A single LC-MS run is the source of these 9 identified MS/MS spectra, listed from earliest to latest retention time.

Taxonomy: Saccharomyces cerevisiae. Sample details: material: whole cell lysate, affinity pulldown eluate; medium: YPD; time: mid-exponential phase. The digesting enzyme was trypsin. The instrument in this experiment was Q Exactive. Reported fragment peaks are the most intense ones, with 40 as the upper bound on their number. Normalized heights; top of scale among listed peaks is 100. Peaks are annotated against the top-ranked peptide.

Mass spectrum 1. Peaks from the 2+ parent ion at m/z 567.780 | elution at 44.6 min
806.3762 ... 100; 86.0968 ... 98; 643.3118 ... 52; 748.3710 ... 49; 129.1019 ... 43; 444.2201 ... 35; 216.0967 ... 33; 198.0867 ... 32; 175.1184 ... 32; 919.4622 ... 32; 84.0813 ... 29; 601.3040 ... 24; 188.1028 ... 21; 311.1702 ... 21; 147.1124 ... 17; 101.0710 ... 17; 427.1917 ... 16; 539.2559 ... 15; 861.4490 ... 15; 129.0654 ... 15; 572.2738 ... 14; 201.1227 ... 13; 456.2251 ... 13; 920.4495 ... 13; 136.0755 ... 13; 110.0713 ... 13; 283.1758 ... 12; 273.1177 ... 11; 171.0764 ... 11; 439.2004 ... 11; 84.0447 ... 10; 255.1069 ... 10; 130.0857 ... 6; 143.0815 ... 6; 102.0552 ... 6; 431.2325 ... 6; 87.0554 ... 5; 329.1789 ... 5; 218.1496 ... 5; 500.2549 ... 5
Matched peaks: y1 +R (175.1184) | y4 +PGD (444.2201) | y5 +Q (572.2738) | y6 +A (643.3118) | y7 +Y (806.3762) | y8 +I (919.4622) | b2 +NT (216.0967) | b3 +I (329.1789) | y2-NH3 (273.1177) | y4-NH3 (427.1917) | b2-H2O (198.0867) | b3-H2O (311.1702) | a1 (87.0554) | a2 (188.1028) | Q-NH3 immonium (84.0447) | L/I immonium (86.0968) | Q immonium (101.0710) | Y immonium (136.0755)
Best hit: NTIYAQPGDR
Confidence: 99%
Lower-ranked matches: none close
Calculated mass: 1133.5465 Da; Bonds covered: 6 of 9; Organism: Saccharomyces cerevisiae; Residues the ladder does not order: N1-T2, P7-D9

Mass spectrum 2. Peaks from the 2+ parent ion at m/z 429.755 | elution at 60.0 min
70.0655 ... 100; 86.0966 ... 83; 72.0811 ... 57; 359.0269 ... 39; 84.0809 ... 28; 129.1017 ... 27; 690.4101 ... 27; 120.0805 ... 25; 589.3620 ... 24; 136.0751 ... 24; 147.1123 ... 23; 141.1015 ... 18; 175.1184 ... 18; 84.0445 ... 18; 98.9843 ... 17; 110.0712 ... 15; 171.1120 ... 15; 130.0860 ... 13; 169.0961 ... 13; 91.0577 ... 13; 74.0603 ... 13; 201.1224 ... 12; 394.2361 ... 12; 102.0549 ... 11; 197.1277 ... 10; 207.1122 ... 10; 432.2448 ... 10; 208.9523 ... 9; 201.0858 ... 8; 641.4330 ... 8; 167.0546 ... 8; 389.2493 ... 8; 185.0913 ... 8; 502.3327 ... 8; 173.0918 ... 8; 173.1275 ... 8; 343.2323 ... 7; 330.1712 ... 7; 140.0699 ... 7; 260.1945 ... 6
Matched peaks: y1 +R (175.1184) | y3 +TL (389.2493) | y4 +I (502.3327) | y5 +S (589.3620) | y6 +T (690.4101) | y7^2 +P (394.2361) | b2 +AP (169.0961) | a2 (141.1015) | SI-CO internal (173.1275) | SI internal (201.1224) | P immonium (70.0655) | T immonium (74.0603) | L/I immonium (86.0966)
Best hit: APTSITLR
Confidence: 99%
Lower-ranked matches: none close
Calculated mass: 857.4971 Da; Bonds covered: 6 of 7; Organism: Saccharomyces cerevisiae; Residues the ladder does not order: T6-L7

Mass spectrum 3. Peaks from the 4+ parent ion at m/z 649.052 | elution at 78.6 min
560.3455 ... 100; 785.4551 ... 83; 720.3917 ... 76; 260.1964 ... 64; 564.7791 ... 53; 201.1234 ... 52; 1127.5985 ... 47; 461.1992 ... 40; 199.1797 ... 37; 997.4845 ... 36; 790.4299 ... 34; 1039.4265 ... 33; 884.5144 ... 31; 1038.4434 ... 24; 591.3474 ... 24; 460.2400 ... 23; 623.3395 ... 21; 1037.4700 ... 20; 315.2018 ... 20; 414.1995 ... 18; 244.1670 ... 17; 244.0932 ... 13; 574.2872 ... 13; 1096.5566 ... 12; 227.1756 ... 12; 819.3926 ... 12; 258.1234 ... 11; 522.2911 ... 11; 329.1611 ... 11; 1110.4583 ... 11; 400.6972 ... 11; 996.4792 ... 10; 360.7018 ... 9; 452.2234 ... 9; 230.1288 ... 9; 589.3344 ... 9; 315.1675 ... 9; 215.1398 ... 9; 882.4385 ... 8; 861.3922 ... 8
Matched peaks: y2 +IK (260.1964) | y4 +FD (522.2911) | y5 +T (623.3395) | y6 +P (720.3917) | y6^2 (360.7018) | b3 +KAD (315.1675) | b4 +H (452.2234) | b10 (1037.4700) | PTFD internal (461.1992) | PTFDI internal (574.2872)
Best hit: KADHQDDGGIKDYGDGSNPTFDIK
Confidence: 90%
Lower-ranked matches: none close
Calculated mass: 2592.1728 Da; Bonds covered: 7 of 23; Organism: Saccharomyces cerevisiae; Residues the ladder does not order: K1-D3, Q5-I10, K11-N18, F21-D22, I23-K24

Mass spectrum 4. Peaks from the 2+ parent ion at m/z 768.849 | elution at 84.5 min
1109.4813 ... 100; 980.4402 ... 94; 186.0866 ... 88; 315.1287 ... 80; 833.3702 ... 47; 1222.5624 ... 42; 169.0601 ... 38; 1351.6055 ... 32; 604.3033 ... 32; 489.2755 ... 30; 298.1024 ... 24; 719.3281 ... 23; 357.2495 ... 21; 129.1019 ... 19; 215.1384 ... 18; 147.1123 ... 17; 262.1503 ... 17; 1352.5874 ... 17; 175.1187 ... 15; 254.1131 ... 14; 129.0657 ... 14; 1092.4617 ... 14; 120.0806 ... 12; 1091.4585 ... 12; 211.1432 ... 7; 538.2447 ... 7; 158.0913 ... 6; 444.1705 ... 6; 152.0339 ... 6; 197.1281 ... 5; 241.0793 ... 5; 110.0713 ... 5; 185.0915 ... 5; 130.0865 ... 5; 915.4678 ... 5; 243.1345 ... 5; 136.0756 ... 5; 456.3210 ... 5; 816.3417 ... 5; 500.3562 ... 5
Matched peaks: y1 +R (175.1187) | y2 +S (262.1503) | y4 +NL (489.2755) | y5 +D (604.3033) | y6 +D (719.3281) | y7 +N (833.3702) | y8 +F (980.4402) | y9 +E (1109.4813) | y10 +I (1222.5624) | y11 +E (1351.6055) | b2 +GQ (186.0866) | b3 +E (315.1287) | y7-NH3 (816.3417) | y9-NH3 (1092.4617) | b2-NH3 (169.0601) | b3-NH3 (298.1024) | a2 (158.0913) | EI-CO internal (215.1384) | EI internal (243.1345) | F immonium (120.0806)
Best hit: GQEIEFNDDNLSR
Confidence: 99%
Lower-ranked matches: none close
Calculated mass: 1535.6852 Da; Bonds covered: 10 of 12; Organism: Saccharomyces cerevisiae; Residues the ladder does not order: G1-Q2, N10-L11

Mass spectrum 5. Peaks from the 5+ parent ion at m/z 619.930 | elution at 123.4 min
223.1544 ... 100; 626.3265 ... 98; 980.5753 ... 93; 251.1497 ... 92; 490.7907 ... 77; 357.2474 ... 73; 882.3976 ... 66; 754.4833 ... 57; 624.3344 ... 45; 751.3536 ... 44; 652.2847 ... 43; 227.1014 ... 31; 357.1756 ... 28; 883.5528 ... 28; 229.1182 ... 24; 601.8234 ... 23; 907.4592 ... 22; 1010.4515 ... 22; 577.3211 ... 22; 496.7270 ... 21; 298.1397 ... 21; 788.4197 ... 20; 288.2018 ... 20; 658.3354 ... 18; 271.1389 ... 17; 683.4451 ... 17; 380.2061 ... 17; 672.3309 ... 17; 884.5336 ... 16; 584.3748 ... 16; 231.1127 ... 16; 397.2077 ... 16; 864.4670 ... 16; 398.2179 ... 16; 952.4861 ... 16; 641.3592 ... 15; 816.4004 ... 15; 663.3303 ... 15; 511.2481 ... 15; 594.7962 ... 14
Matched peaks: y3 +PIK (357.2474) | y5 +NI (584.3748) | y6 +V (683.4451) | y7 +A (754.4833) | y9 +PE (980.5753) | y9^2 (490.7907) | b2 +HI (251.1497) | b3 +F (398.2179) | b5 +LD (626.3265) | b10^2 (601.8234) | b13^2 +HYE (816.4004) | b3-H2O (380.2061) | b7-NH3 (864.4670) | b15-H2O^2 (907.4592) | a2 (223.1544) | PE internal (227.1014) | LD internal (229.1182) | PEA internal (298.1397) | PEAV internal (397.2077) | PEAVN internal (511.2481) | PEAVNI internal (624.3344)
Best hit: HIFLDVRPSHHYEISHFPEAVNIPIK
Confidence: 90%
Lower-ranked matches: none close
Calculated mass: 3094.6141 Da; Bonds covered: 10 of 25; Organism: Saccharomyces cerevisiae; Residues the ladder does not order: H1-I2, L4-D5, V6-H10, H11-E13, I14-F17, P18-E19, N22-I23, P24-K26

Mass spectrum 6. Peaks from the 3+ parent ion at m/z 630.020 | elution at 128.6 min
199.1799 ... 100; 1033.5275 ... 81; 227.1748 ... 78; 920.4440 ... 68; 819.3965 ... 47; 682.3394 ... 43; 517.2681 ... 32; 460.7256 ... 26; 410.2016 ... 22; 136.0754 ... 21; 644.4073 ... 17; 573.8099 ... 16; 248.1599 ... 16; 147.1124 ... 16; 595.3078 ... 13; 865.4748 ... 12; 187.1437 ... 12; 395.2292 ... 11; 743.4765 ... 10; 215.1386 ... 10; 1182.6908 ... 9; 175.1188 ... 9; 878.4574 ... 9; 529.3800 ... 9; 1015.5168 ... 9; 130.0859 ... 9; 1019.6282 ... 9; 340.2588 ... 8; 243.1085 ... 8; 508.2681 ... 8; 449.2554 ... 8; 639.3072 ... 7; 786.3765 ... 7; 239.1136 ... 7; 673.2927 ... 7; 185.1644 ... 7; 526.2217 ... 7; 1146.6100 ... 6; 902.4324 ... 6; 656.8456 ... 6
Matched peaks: y1 +R (175.1188) | y4 +LLK (529.3800) | y5 +D (644.4073) | y6 +V (743.4765) | y8 +YL (1019.6282) | y9 +Y (1182.6908) | b3 +AGN (243.1085) | Y immonium (136.0754)
Best hit: AGNIVNHYYLVDLLKR
Confidence: 90%
Lower-ranked matches: none close
Calculated mass: 1887.0367 Da; Bonds covered: 7 of 15; Organism: Saccharomyces cerevisiae; Residues the ladder does not order: A1-N3, I4-H7, Y9-L10, L13-K15

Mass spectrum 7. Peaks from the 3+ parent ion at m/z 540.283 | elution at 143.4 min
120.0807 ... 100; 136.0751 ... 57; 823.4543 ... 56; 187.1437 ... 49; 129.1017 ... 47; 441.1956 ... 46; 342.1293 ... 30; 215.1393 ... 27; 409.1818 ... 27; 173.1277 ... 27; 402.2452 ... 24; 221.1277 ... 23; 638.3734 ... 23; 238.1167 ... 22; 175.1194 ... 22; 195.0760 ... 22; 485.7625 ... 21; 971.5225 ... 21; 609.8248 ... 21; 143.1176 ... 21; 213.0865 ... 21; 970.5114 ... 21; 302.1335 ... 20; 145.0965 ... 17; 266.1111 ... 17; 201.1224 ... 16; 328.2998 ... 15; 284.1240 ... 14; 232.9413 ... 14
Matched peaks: y1 +R (175.1194) | y3 +LN (402.2452) | y5 +HV (638.3734) | y7 +GQ (823.4543) | y8 +F (970.5114) | y8^2 (485.7625) | y10^2 +TF (609.8248) | b3 +[Acetyl]-STA (302.1335) | b2-H2O (213.0865) | b3-H2O (284.1240) | VT-CO internal (173.1277) | VT internal (201.1224) | F immonium (120.0807) | y8 M+1 (971.5225)
Best hit: [Acetyl]-STAVTFFGQHVLNR
Confidence: 99%
Lower-ranked matches: none close
Calculated mass: 1617.8263 Da; Bonds covered: 7 of 13; Organism: Saccharomyces cerevisiae; Residues the ladder does not order: S1-A3, T5-F6, G8-Q9, H10-V11, L12-N13

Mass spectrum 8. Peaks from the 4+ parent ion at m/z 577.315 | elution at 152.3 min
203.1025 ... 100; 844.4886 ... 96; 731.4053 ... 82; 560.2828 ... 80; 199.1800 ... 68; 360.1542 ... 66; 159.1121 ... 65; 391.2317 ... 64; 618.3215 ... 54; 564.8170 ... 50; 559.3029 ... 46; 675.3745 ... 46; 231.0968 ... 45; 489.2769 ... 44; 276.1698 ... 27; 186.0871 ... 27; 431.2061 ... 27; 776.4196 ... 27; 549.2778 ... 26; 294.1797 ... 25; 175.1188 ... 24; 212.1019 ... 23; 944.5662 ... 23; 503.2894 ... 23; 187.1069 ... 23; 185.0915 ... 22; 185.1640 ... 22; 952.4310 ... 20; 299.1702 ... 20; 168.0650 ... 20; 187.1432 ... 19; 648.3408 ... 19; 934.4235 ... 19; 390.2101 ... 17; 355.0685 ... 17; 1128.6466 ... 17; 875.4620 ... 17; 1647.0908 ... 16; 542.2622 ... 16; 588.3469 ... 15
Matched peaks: y4 (503.2894) | y5 +D (618.3215) | y6 +L (731.4053) | y7 +I (844.4886) | y10 +GQV (1128.6466) | y10^2 (564.8170) | b2 +TE (231.0968) | b8 (952.4310) | b3-H2O (360.1542) | b8-H2O (934.4235) | a2 (203.1025) | IGQ internal (299.1702)
Best hit: TEFKPFDSLIGQVILDKNNK
Confidence: 90%
Lower-ranked matches: none close
Calculated mass: 2305.2318 Da; Bonds covered: 7 of 19; Organism: Saccharomyces cerevisiae; Residues the ladder does not order: T1-E2, F3-S8, G11-V13, K17-K20

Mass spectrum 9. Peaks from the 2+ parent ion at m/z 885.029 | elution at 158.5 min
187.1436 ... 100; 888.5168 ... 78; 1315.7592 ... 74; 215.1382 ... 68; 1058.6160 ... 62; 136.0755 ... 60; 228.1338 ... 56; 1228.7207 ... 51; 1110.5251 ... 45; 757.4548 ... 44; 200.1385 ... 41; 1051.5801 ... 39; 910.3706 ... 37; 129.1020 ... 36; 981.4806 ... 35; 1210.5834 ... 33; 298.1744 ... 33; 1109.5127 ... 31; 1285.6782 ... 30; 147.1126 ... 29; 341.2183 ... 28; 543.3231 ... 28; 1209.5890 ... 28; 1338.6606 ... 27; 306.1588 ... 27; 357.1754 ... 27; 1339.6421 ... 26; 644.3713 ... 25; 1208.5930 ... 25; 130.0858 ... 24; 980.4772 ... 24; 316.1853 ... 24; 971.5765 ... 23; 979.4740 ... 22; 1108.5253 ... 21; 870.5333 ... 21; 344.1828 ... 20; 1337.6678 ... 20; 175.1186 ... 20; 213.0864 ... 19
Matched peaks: y1 +R (175.1186) | y5 (543.3231) | y6 +T (644.3713) | y7 +I (757.4548) | y8 +I (870.5333) | y9 +T (971.5765) | y10 +S (1058.6160) | y12 +GL (1228.7207) | y13 +S (1315.7592) | b4 (341.2183) | a2 (129.1020) | PSL internal (298.1744)
Best hit: VGIALSGLSTIITPSLAR
Confidence: 98%
Lower-ranked matches: none close
Calculated mass: 1768.0458 Da; Bonds covered: 10 of 17; Organism: Saccharomyces cerevisiae; Residues the ladder does not order: V1-A4, G7-L8, P14-A17
Likely also present: NLEQSFYPAAEFILK/2 at m/z 885.46, with y1 (147.1126) | b2 (228.1338) | b3 (357.1754) | y8 (888.5168) | y9 (1051.5801) | y11 (1285.6782)